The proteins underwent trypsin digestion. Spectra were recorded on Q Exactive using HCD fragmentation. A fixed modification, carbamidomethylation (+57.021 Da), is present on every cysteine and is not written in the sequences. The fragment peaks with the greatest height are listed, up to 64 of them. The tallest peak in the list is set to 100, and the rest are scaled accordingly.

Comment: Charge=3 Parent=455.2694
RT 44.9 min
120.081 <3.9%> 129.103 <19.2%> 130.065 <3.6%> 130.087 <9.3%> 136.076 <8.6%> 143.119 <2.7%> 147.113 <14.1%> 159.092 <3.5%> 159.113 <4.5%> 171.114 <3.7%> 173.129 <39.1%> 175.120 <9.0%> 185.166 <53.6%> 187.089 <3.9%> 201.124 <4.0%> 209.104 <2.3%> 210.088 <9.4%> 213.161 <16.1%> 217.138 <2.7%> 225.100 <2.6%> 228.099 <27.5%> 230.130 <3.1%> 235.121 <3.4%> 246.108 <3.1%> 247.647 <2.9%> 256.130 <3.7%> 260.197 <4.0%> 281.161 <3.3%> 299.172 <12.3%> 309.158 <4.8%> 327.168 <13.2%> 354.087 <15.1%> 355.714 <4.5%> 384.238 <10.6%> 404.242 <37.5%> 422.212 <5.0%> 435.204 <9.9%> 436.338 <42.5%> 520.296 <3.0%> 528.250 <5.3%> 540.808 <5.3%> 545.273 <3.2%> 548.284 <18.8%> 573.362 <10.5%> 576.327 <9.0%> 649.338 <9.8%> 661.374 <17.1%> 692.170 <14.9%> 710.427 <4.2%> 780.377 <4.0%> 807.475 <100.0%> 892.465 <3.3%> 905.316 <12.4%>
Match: IVASSVPHAEILK
Confidence in the match: 99%
Competing matches: n/a
Molecular formula: C62H106N16O18
Error: -0.5 ppm
Share of listed intensity explained: 58%
Cleavages seen: 7 of 12
Precursor neutral mass: 1362.786 Da
Order taken from the database: I1-V2, S4-V6, A9-I11
Fragment ions: 807.475 [y7] | 185.166 [a2] | 404.242 [y7++] | 228.099 [ASS-H2O internal] | 129.103 [y1-H2O] | 548.284 [PHAEI internal] | 661.374 [PHAEIL internal] | 213.161 [b2] | 147.113 [y1] | 573.362 [y5] | 435.204 [PHAE internal] | 130.087 [y1-NH3] | 576.327 [y11++] | 540.808 [y10++] | 355.714 [y6++] | 710.427 [y6] | 260.197 [y2] | 171.114 [VA internal] | 235.121 [PH internal] | 246.108 [ASS internal] | 143.119 [VA-CO internal] | 209.104 [HA internal]